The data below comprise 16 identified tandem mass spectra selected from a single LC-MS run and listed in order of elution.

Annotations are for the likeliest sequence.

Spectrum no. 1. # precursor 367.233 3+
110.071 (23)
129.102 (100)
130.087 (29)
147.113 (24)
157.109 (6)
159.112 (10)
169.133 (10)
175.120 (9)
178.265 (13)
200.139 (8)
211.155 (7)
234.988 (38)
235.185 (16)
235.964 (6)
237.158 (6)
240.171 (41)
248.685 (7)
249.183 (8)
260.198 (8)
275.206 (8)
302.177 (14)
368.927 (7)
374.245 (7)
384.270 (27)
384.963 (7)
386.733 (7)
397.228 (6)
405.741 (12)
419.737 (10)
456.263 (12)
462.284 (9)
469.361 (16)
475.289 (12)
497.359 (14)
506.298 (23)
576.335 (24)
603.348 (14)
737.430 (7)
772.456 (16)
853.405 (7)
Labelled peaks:
129.102	y1-H2O
130.087	y1-NH3
147.113	y1
200.139	b2
260.198	y2
374.245	y3
386.733	y7 2+
475.289	y4
576.335	y5
772.456	y7
Candidates, best first:
- KAKPVTTNLK: very strong
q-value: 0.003
Likely co-fragmented peptide: RVKLPSGSKK, 3+, precursor 367.24. Ions: y2 275.206, b3 384.270, b4 497.359, y5 506.298, y6 603.348

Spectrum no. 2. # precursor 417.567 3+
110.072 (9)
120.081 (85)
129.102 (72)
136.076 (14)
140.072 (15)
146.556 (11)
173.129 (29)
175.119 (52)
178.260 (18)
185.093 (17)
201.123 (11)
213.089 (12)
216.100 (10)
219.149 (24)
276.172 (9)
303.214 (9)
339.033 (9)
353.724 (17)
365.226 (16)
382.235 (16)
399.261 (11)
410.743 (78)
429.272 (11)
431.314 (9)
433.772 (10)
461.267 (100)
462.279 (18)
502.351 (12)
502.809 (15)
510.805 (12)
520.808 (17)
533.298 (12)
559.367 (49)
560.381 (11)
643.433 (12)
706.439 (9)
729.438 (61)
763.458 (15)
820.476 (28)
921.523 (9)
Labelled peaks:
120.081	imm F
173.129	internal TV-CO
175.119	y1
201.123	internal TV
213.089	b2-H2O
216.100	internal TGG
303.214	y2
353.724	y6 2+
382.235	y7 2+
410.743	y8 2+
431.314	y3
461.267	y9 2+
502.351	y4
510.805	y10 2+
559.367	y5
706.439	y6
763.458	y7
820.476	y8
921.523	y9
Candidates, best first:
- ETVTGGFGAKKR: very strong
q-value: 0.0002

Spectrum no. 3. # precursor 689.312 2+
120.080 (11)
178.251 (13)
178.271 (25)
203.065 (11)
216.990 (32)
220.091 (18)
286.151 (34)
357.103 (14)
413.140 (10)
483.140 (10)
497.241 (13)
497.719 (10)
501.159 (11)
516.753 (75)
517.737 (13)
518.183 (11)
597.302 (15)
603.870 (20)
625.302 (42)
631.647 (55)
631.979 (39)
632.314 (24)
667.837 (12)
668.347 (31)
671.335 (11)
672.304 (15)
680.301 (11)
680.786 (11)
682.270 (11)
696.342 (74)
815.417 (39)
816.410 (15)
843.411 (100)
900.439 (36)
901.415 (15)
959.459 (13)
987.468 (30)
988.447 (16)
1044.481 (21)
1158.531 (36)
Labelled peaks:
120.080	imm F
203.065	y2-NH3
220.091	y2
286.151	b2
497.241	b4
518.183	y6-NH3
625.302	b5
668.347	a6
680.301	p-H2O 2+
680.786	p-NH3 2+
682.270	y7
696.342	b6
815.417	a7
843.411	b7
900.439	b8
987.468	b9
1044.481	b10
1158.531	b11
Candidates, best first:
- REPNQAFGSGNNS: very strong
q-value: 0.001

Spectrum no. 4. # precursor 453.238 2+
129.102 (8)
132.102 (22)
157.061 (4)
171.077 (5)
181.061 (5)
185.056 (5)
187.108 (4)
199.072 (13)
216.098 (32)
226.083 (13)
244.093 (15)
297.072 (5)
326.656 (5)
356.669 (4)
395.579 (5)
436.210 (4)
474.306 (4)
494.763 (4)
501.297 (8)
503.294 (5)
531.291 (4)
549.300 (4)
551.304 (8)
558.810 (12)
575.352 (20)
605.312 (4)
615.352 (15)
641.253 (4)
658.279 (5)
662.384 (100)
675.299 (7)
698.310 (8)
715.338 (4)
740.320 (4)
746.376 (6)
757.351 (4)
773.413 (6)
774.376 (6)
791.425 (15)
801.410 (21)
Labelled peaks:
132.102	y1
187.108	internal SV
216.098	a2
226.083	b2-H2O
244.093	b2
474.306	y4
575.352	y5
658.279	b6-NH3
662.384	y6
746.376	a7
757.351	b7-NH3
773.413	y7-H2O
774.376	b7
791.425	y7
Candidates, best first:
- NESTRSVL: very strong
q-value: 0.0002

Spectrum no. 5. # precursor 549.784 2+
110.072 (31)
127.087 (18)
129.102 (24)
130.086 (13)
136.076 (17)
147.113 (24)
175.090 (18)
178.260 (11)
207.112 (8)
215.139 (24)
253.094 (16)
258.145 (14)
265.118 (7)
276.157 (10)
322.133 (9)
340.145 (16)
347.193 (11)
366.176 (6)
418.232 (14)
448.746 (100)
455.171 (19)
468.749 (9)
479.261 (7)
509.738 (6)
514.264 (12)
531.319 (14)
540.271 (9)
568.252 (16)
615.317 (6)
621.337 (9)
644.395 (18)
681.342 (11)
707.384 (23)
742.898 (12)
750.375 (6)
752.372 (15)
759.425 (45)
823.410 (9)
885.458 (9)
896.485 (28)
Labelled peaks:
110.072	imm H
129.102	y1-H2O
130.086	y1-NH3
147.113	y1
175.090	a2
253.094	internal HD
258.145	y2-H2O
276.157	y2
322.133	b3-H2O
340.145	b3
347.193	y3
366.176	internal HDI
418.232	y4
448.746	y8 2+
455.171	b4
479.261	internal HDII
514.264	y9 2+
531.319	y5
568.252	b5
644.395	y6
681.342	b6
752.372	b7
759.425	y7
823.410	b8
896.485	y8
Candidates, best first:
- AMHDIIAAEK: very strong
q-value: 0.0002

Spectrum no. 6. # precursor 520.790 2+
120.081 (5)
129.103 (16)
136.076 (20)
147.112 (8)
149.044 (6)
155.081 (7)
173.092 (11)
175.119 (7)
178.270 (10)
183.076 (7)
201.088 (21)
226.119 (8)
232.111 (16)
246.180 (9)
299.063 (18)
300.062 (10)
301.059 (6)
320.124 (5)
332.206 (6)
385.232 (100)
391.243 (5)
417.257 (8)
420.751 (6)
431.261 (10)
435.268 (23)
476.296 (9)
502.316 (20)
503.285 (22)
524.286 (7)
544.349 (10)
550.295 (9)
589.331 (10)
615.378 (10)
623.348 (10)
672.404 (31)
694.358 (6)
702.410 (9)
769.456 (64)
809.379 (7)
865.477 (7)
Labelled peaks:
129.103	y1-H2O
147.112	y1
155.081	internal PG
173.092	a2
183.076	b2-H2O
201.088	b2
226.119	internal APG
246.180	y2
385.232	y8 2+
420.751	y9 2+
431.261	y4
524.286	internal PGALGQ
544.349	y5
615.378	y6
672.404	y7
769.456	y8
Candidates, best first:
- EAAPGALGQVK: very strong
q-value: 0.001

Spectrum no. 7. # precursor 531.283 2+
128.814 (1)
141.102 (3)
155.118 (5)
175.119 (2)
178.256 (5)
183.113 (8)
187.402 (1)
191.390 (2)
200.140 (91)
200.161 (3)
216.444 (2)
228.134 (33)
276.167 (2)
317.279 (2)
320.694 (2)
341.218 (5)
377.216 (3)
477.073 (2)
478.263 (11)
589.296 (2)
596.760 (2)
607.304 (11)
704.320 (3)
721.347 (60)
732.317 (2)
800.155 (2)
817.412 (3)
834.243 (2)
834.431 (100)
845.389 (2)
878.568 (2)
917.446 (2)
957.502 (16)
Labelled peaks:
175.119	y1
200.140	a2
228.134	b2
276.167	y2
341.218	b3
377.216	y3
478.263	y4
589.296	y5-H2O
607.304	y5
704.320	y6-NH3
721.347	y6
817.412	y7-NH3
834.431	y7
Candidates, best first:
- NIINETTTR: very strong
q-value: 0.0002

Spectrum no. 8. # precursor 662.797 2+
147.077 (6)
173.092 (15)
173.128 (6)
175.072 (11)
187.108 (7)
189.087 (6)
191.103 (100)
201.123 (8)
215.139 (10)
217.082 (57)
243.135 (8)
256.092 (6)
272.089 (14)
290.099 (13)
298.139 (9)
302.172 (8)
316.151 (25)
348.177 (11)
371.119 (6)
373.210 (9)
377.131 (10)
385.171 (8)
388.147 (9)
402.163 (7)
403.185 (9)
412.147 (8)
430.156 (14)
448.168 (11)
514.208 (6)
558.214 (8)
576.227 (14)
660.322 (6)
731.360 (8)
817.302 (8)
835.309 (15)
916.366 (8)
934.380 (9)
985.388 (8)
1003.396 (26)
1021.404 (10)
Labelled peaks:
147.077	a2
173.092	y2-H2O
173.128	internal SL-CO
175.072	b2
187.108	internal VS
191.103	y2
201.123	internal SL
215.139	internal LT
272.089	b3-H2O
290.099	b3
302.172	internal SLT
373.210	y4-H2O
377.131	b4
388.147	internal QGSD
402.163	internal DSAQ
430.156	b5-H2O
448.168	b5
558.214	b6-H2O
576.227	b6
731.360	y8-H2O
817.302	b9-H2O
835.309	b9
916.366	b10-H2O
934.380	b10
1003.396	b11-H2O
1021.404	b11
Candidates, best first:
- SSDSAQGSDVSLTA: very strong
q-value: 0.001

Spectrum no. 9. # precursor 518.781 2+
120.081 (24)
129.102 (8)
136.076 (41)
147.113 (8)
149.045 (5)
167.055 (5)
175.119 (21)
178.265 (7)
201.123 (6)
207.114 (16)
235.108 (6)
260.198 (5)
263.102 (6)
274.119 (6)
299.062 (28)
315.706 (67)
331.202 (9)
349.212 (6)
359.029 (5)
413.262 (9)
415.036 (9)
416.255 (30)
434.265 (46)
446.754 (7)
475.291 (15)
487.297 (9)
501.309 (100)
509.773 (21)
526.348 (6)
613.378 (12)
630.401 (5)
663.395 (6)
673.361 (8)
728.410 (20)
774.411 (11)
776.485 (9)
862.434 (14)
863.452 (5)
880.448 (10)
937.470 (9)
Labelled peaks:
120.081	imm F
175.119	y1
274.119	b3-H2O
315.706	y5 2+
413.262	y3-NH3
446.754	y7 2+
509.773	p-H2O 2+
526.348	y4-NH3
613.378	y5-NH3
630.401	y5
728.410	y6-NH3
Candidates, best first:
- GSFDSIVRR: strong
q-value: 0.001

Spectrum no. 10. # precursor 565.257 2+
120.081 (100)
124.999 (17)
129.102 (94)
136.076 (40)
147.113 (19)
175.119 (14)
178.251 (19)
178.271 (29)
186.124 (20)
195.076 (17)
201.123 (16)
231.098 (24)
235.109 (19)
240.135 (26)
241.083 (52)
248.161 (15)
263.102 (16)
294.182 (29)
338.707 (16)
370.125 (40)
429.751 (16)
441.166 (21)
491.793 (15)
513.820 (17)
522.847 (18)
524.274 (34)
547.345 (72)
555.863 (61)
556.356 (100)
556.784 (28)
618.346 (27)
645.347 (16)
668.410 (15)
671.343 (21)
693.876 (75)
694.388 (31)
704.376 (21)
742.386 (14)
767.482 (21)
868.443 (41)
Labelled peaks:
120.081	imm F
231.098	a2
241.083	b2-H2O
294.182	y2
370.125	b3-H2O
441.166	b4-H2O
524.274	y4
671.343	y5
742.386	y6
Candidates, best first:
- EEEAFTEKF: very strong
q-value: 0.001

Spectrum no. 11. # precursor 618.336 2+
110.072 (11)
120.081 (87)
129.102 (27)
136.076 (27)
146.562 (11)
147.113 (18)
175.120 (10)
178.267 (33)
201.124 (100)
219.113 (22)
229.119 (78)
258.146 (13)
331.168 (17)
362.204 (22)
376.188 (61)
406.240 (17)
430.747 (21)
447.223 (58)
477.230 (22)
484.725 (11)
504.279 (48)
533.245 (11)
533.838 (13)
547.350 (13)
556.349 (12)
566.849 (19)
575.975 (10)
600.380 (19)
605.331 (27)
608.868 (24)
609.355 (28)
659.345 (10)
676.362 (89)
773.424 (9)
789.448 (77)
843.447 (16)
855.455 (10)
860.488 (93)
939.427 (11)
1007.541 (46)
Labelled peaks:
120.081	imm F
129.102	y1-H2O
147.113	y1
201.124	a2
219.113	internal FA
229.119	b2
258.146	y2-NH3
362.204	y3
376.188	b3
430.747	y8 2+
447.223	b4
477.230	y4
504.279	y9 2+
605.331	y5
659.345	y6-NH3
676.362	y6
789.448	y7
860.488	y8
Candidates, best first:
- DLFAIAKDSQK: very strong
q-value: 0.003

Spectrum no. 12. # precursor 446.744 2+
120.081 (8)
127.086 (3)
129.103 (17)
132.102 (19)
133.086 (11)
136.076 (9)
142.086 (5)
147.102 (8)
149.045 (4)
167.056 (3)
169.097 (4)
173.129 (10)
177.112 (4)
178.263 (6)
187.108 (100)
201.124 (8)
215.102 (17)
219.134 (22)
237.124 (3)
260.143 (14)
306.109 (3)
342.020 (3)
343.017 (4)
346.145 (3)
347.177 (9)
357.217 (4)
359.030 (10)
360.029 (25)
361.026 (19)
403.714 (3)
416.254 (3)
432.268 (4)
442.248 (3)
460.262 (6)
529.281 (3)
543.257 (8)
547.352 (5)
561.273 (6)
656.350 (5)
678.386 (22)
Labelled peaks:
132.102	y1
187.108	a2
201.124	y2-H2O
215.102	b2
219.134	y2
260.143	internal MK
346.145	b3
347.177	internal MKS
416.254	internal KSIS
460.262	internal MKSI
543.257	b5-H2O
547.352	y5
561.273	b5
656.350	b6-H2O
678.386	y6
Candidates, best first:
- DVMKSISL: very strong
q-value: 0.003

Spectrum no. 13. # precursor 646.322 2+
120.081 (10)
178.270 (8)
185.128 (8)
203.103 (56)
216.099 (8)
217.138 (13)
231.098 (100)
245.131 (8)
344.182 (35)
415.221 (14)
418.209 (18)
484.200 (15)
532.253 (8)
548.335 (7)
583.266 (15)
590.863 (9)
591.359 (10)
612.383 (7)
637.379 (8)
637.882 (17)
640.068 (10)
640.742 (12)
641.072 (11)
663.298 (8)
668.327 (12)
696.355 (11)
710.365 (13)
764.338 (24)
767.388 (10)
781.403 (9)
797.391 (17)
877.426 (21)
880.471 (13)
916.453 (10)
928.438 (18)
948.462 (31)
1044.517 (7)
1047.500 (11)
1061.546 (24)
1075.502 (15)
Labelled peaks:
185.128	internal LA
203.103	a2
231.098	b2
344.182	b3
415.221	b4
418.209	y3
484.200	internal TMNH
532.253	y4
663.298	y5
764.338	y6
877.426	y7
948.462	y8
1044.517	y9-NH3
1061.546	y9
Candidates, best first:
- TELALTMNHVY: very strong
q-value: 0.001

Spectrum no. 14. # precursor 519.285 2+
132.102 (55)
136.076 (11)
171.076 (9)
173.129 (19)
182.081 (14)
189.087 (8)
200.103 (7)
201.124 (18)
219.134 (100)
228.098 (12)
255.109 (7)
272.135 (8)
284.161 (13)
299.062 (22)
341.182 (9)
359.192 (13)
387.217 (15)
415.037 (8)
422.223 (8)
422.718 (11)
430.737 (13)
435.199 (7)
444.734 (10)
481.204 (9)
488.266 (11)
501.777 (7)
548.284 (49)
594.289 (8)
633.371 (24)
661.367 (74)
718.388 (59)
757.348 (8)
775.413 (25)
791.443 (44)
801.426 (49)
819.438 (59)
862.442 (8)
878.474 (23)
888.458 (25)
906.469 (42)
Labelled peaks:
132.102	y1
136.076	imm Y
171.076	internal TS-H2O
189.087	internal TS
201.124	y2-H2O
219.134	y2
255.109	b2-NH3
272.135	b2
359.192	y4-H2O
435.199	b3
444.734	b8-H2O 2+
548.284	b4
633.371	a5
661.367	b5
718.388	b6
791.443	a7
801.426	b7-H2O
819.438	b7
878.474	a8
888.458	b8-H2O
906.469	b8
Candidates, best first:
- DRYLLGTSL: very strong
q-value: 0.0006

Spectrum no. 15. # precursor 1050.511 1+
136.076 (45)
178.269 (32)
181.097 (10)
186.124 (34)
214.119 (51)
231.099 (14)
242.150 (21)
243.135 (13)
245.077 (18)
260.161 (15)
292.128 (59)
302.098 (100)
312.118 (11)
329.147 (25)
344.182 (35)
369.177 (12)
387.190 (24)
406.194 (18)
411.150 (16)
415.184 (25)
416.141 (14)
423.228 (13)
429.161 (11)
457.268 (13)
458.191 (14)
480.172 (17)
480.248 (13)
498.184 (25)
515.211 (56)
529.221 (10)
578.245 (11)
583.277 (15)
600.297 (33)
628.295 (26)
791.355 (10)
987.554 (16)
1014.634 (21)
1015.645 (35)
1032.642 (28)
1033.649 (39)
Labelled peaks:
136.076	imm Y
186.124	a2
214.119	b2
242.150	y2-H2O
260.161	y2
302.098	internal DEG
329.147	b3
415.184	internal DEGI
423.228	y3
458.191	b4
498.184	b5-NH3
515.211	b5
600.297	a6
628.295	b6
791.355	b7
Candidates, best first:
- NVDEGIYQL: very strong
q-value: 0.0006

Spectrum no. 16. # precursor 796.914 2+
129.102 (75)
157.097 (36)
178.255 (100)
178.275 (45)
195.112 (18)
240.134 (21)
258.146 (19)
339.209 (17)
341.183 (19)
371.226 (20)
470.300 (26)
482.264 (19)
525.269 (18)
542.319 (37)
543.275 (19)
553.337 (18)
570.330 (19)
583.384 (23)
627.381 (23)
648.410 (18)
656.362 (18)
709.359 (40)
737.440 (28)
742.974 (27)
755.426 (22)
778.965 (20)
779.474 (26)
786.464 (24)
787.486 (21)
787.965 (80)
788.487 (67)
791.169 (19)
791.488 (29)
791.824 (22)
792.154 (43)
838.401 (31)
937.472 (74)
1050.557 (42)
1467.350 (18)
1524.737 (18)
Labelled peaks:
129.102	a2
157.097	b2
258.146	a3
470.300	internal IVEK
525.269	b6-H2O
543.275	b6
656.362	b7
709.359	y6
755.426	b8
838.401	y7
937.472	y8
1050.557	y9
Candidates, best first:
- GVEGSLIVEKIM(+15.99)QSS: strong
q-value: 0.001

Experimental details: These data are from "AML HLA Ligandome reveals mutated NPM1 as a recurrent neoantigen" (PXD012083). Origin (species): Homo sapiens. Conditions of this sample: clinical group: acute myeloid leukemia; extract: HLA-bound peptides (immunoprecipitation). Digestion protocol: none (no protease). Which fragmentation method? HCD.